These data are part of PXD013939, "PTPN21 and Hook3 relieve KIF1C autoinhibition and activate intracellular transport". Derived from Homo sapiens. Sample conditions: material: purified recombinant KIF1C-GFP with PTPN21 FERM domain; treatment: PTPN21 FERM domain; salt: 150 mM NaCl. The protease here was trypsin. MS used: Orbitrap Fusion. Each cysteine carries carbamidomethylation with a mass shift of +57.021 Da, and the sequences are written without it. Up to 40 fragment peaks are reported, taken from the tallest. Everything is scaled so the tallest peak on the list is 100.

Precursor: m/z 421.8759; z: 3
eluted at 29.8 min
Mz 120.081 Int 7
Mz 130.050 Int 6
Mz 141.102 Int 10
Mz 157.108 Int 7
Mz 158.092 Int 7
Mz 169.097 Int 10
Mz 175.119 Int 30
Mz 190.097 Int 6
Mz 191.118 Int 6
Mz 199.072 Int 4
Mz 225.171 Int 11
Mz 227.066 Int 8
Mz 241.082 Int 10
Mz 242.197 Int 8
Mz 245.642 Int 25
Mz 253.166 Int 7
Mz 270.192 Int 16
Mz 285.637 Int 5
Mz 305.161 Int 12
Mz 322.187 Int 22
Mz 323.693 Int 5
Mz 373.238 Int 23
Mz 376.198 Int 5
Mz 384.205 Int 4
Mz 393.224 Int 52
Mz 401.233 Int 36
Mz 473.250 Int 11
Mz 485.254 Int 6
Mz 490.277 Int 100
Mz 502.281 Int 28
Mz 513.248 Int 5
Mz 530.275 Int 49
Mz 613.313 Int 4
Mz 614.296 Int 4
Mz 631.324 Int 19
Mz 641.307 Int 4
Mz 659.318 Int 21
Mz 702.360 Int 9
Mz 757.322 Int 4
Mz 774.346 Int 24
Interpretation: RLMEEDPAFR [confident]
Explained intensity: 87% | Bonds covered: 8 of 9 | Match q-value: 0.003 | Protein: Kinesin-like protein KIF1C (KIF1C, O43896) | Protein positions: 926-935 | Precursor neutral mass: 1262.606 Da | Specificity: one end was not made by the enzyme | Residues whose order the peaks leave open: R1-L2
Marked peaks: y_4 = 490.28 | y_3 = 393.22 | b_4 = 530.28 | b_3 = 401.23 | y_1 = 175.12 | a_4 = 502.28 | y_4++ = 245.64 | b_6 = 774.35 | a_3 = 373.24 | y_2 = 322.19 | b_5 = 659.32 | a_5 = 631.32 | b_2 = 270.19 | y_2-NH3 = 305.16 | y_4-NH3 = 473.25 | int. PA = 169.10 | int. PA-CO = 141.10 | a_2 = 242.20 | y_1-H2O = 157.11 | F immonium = 120.08 | y_1-NH3 = 158.09 | b_2-NH3 = 253.17 | b_4-NH3 = 513.25 | y_3-NH3 = 376.20 | b_6-NH3 = 757.32 | b_5-H2O = 641.31 | b_3-NH3 = 384.21